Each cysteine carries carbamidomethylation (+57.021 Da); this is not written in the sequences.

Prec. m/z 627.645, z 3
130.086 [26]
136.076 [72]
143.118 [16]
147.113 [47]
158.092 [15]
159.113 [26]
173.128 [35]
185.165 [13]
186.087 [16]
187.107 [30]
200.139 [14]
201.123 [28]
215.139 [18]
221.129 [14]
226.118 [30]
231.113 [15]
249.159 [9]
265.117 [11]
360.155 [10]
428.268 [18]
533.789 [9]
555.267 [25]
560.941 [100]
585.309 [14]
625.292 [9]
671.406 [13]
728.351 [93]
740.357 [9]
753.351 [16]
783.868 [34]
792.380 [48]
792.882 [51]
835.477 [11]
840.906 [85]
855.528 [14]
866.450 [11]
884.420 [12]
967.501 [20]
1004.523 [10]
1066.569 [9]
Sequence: LSPQGNDRFIQSESFR
Estimated confidence: confident
Mods: none
Monoisotopic mass: 1879.9177 Da
Matched intensity: 51%
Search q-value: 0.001
Observed mass: 1879.913 Da
Residues whose order the peaks leave open: G5-D7, R8-I10, S12-R16
Marked peaks: {"625.29": "y(5)+", "753.35": "y(6)+", "585.31": "y(9)++", "728.35": "y(12)++", "792.38": "y(13)++", "840.91": "y(14)++", "560.94": "y(14)+++", "884.42": "y(15)++", "201.12": "b(2)+", "158.09": "y(1)-NH3+", "783.87": "y(13)-NH3++", "173.13": "a(2)+", "792.88": "y(13)++ 13C"}

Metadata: For digestion, trypsin was used. MS instrument: Q Exactive HF.